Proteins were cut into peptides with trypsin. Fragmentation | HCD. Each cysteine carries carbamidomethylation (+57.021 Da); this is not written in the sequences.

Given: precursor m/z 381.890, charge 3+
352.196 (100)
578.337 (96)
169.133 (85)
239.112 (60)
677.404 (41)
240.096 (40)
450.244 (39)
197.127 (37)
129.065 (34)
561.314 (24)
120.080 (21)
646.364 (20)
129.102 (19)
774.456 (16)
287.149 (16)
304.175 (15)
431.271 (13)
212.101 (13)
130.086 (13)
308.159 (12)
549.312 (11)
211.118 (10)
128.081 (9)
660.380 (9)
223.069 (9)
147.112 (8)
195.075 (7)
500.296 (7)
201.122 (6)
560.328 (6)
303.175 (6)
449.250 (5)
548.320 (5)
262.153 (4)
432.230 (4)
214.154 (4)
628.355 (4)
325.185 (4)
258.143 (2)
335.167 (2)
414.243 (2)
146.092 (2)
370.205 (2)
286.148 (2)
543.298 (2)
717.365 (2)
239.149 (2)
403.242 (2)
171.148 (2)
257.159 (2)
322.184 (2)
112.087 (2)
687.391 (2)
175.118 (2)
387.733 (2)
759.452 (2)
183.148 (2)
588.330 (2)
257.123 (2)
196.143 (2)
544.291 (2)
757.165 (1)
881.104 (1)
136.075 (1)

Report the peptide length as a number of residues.
9 residues long.

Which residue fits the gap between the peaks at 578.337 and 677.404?
The observed gap, 99.067, agrees with the residue mass of valine (V), 99.068.

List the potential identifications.
1. QQIPVFRQK: 0.99

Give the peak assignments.
112.087 -> Imm-R-NH3; 120.080 -> Imm-F; 129.102 -> y1-H2O; 130.086 -> y1-NH3; 147.112 -> y1; 169.133 -> int(PV-CO); 197.127 -> int(PV); 239.112 -> b2-H2O; 240.096 -> b2-NH3; 257.123 -> b2; 257.159 -> y2-H2O; 258.143 -> y2-NH3; 304.175 -> int(FR); 352.196 -> b3-H2O; 370.205 -> b3; 387.733 -> y6++; 403.242 -> int(VFR); 414.243 -> y3-NH3; 431.271 -> y3; 432.230 -> int(FRQ); 449.250 -> b4-H2O; 500.296 -> int(PVFR); 548.320 -> b5-H2O; 560.328 -> y4-H2O; 561.314 -> y4-NH3; 578.337 -> y4; 628.355 -> int(PVFRQ); 660.380 -> y5-NH3; 677.404 -> y5; 774.456 -> y6

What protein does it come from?
Omega-amidase NIT2 (NIT2, Q9NQR4), residues 256 to 264.

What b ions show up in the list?
b2 and b3.

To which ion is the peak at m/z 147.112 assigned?
The ion y1 accounts for m/z 147.112: the last residue (K), charge 1+.

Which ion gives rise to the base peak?
mz=352.196; ion=b3-H2O; description=the first 3 residues (QQI), charge 1+ after loss of water